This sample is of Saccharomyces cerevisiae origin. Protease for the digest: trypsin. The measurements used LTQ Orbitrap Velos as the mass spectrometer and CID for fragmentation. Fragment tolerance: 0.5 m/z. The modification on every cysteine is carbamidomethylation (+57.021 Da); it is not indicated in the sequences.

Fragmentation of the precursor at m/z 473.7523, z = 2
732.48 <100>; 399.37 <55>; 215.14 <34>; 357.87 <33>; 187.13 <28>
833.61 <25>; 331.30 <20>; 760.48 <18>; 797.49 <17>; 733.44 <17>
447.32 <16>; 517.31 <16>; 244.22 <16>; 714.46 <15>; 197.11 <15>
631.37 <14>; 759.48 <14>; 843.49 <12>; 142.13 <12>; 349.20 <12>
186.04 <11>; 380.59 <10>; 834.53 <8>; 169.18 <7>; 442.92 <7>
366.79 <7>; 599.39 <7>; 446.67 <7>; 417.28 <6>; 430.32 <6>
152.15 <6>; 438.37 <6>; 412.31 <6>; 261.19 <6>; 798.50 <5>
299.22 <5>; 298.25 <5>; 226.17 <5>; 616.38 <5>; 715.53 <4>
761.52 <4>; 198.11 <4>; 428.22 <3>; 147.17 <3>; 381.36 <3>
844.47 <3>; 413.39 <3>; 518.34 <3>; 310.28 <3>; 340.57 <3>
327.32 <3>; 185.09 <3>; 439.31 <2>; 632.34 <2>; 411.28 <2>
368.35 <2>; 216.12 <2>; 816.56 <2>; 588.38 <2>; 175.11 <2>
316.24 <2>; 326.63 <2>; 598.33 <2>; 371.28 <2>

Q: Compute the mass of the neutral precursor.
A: Evaluating 2 × (m/z − 1.00728) gives 945.490 Da.

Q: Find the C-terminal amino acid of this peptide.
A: Lysine, i.e. K.

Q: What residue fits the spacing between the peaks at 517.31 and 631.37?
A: Observed difference: 114.06. Matching residue: asparagine (N). Residue mass: 114.04.

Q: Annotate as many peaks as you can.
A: y(1) +K (147.17) | y(2) +P (244.22) | y(3) +S (331.30) | y(4) +W (517.31) | y(5) +N (631.37) | y(6) +T (732.48) | y(7) +T (833.61) | y(7)(2+) (417.28) | b(2) +IT (215.14) | b(3) +T (316.24) | b(4) +N (430.32) | b(5) +W (616.38) | y(2)-18 (226.17) | y(6)-18 (714.46) | y(6)-18(2+) (357.87) | b(2)-18 (197.11) | b(3)-18 (298.25) | b(4)-18 (412.31) | b(5)-18 (598.33) | b(5)-17 (599.39) | a(2) (187.13) | a(5) (588.38) | y(4) iso1 (518.34) | y(5) iso1 (632.34) | y(6)-18 iso1 (715.53) | y(6) iso1 (733.44) | y(7) iso1 (834.53)

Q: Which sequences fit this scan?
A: ITTNWSPK
Reliability: near certain

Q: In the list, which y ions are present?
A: y1, y2, y3, y4, y5, y6 and y7.

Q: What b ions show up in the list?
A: b2, b3, b4 and b5.